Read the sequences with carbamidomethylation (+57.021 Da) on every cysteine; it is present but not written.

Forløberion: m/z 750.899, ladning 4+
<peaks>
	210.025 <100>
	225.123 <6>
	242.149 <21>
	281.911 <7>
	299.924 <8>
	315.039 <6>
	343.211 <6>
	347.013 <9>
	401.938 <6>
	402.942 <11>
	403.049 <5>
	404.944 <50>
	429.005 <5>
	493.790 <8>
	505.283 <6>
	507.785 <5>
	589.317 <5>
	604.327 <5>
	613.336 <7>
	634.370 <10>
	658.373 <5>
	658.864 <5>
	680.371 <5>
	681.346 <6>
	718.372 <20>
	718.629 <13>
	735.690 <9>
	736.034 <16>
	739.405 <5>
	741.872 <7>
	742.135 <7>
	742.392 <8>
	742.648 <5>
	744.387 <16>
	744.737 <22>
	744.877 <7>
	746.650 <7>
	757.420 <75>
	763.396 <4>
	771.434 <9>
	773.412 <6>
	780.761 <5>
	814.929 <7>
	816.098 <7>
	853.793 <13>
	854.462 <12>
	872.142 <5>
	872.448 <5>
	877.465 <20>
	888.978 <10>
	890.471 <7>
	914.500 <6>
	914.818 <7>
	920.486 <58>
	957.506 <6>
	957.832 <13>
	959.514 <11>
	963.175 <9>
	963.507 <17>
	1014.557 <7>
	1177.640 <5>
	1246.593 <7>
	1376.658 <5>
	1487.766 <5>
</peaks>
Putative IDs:
1) LQEALERQKEFDPTITDASLSLPSRR - good, 90%
Mods: none
Formula: C129H214N38O44
Monoisotopic mass: 2999.5676 Da
Matched intensity: 37%
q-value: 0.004
From protein: Caldesmon (CALD1, Q05682)
Location: 111-136
Measured neutral mass: 2999.567 Da
Residues the ladder does not order: E6-E10, P13-T14, I15-D17, A18-R26
Marked peaks:
225.123  b2-NH3
242.149  b2
493.790  y9 2+
505.283  y14 3+
604.327  b10-H2O 2+
613.336  b10 2+
658.373  y12 2+
744.387  b12 2+
746.650  precursor-NH3 4+
757.420  y14 2+
814.929  y15 2+
816.098  y21 3+
853.793  y22 3+
877.465  y23 3+
920.486  y24 3+
963.175  y25 3+
963.507  y25 3+ M+1
1487.766  b12
Probable co-eluting peptide: KLSRADLTEYLSTHYKAPR, 3+, precursor 750.41. Ions: y3 343.211, y5 634.370, y6 771.434, y8 959.514, b9 1014.557

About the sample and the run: The study covers Homo sapiens and Mus musculus. The protease used was trypsin. Source instrument: Q Exactive.